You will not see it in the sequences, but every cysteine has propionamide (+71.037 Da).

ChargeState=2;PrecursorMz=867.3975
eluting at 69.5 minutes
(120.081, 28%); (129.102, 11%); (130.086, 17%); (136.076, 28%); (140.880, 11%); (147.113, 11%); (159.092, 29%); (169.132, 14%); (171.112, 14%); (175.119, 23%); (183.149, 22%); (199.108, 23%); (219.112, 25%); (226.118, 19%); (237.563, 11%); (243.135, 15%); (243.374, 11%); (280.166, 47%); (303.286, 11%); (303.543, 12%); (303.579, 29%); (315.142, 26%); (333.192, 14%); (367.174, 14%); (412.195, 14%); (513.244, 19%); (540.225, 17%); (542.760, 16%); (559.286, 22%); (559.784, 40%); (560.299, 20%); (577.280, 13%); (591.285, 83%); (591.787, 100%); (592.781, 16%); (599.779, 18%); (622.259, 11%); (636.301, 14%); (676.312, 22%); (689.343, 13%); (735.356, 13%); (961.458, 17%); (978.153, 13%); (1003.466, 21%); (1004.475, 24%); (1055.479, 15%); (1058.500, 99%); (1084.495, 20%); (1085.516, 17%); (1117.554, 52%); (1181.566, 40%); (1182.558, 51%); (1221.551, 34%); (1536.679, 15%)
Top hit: TPWQYPPESEWWK
Confidence in the match: 0.99
Bonds covered: 7 of 12; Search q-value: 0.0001; Taxon: Bos taurus; Precursor neutral mass: 1732.780 Da; Order not fixed by the main ion series: T1-P2, W3-Q4, P7-E8, S9-W11
Annotated peaks: 129.102 is y1-18, 130.086 is y1-17, 136.076 is imm. Y, 147.113 is y1, 159.092 is imm. W, 171.112 is a2, 199.108 is b2, 333.192 is y2, 367.174 is b3-18, 513.244 is b4, 676.312 is b5, 735.356 is y5, 961.458 is y7, 1058.500 is y8, 1221.551 is y9

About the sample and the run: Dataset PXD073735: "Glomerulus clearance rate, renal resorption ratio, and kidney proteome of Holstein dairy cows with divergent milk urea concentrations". This sample is of Bos taurus origin. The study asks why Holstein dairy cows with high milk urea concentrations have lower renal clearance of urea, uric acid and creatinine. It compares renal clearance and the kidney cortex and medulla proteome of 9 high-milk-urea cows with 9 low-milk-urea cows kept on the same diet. Conditions of this sample: strain: German Holstein; material: kidney cortex and medulla; medium: total mixed ration, 15% crude protein. For digestion, trypsin was used. MS instrument: Q Exactive HF.